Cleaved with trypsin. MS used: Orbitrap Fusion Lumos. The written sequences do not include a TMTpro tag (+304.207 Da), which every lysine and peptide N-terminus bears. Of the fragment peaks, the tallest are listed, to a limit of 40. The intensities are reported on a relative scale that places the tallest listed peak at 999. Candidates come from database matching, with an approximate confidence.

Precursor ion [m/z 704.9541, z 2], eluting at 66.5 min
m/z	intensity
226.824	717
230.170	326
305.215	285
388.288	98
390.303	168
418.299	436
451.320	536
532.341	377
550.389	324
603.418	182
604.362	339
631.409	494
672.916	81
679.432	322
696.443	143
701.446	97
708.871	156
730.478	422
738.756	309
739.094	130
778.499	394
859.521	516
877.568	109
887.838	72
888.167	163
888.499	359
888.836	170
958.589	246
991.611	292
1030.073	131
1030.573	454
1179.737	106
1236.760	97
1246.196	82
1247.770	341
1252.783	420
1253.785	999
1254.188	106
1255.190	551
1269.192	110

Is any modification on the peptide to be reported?
None.

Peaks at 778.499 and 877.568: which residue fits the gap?
The difference is 99.069, which corresponds to valine (V), residue mass 99.068.

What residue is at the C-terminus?
K, lysine.

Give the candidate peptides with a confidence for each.
LNVVEVK
Match probability: 99%

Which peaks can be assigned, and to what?
305.215 cleaved tag; 390.303 a1; 418.299 b1; 451.320 y1; 532.341 b2; 550.389 y2; 603.418 a3; 631.409 b3; 679.432 y3; 696.443 precursor-NH3²⁺; 730.478 b4; 778.499 y4; 859.521 b5; 877.568 y5; 958.589 b6; 991.611 y6

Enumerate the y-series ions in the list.
y1, y2, y3, y4, y5 and y6.

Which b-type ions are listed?
b1, b2, b3, b4, b5 and b6.